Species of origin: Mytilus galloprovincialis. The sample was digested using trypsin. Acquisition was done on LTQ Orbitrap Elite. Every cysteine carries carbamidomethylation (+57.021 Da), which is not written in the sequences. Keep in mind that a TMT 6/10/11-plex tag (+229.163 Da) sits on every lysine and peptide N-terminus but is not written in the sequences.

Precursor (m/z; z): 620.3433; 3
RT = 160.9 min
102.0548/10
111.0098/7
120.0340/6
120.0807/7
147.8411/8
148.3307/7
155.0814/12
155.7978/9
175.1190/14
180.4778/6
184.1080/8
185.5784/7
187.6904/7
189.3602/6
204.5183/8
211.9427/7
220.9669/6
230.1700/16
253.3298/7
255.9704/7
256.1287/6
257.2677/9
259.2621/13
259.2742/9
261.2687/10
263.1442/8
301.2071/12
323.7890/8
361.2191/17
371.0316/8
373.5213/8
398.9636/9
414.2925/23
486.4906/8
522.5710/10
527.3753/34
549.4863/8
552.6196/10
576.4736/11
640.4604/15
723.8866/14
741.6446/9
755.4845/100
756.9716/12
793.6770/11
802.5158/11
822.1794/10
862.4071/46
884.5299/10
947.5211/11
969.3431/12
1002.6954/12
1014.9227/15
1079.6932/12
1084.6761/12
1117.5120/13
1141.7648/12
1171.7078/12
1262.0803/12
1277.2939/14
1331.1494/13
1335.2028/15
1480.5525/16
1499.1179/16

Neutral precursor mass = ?
Using (m/z − 1.00728) × 3, the mass is 1858.008 Da.

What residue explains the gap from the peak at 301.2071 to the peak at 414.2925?
Gap: 113.0854 | Match: leucine or isoleucine (L/I) | Residue mass: 113.0841

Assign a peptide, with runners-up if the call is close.
AILLDLEPGTMDSVR
Est. probability: 0.99
Close rivals: none

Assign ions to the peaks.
[(102.0548, "Imm-E"), (175.1190, "y1"), (230.1700, "cleaved tag"), (256.1287, "internal-PGT"), (301.2071, "b1"), (361.2191, "y3"), (414.2925, "b2"), (527.3753, "b3"), (640.4604, "b4"), (755.4845, "b5"), (862.4071, "y8")]

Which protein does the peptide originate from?
Tubulin beta chain (MGAL_10B036649, A0A8B6EGF3), residues 82 to 96; the same sequence is also encoded elsewhere (other genes: 1).

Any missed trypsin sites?
Zero.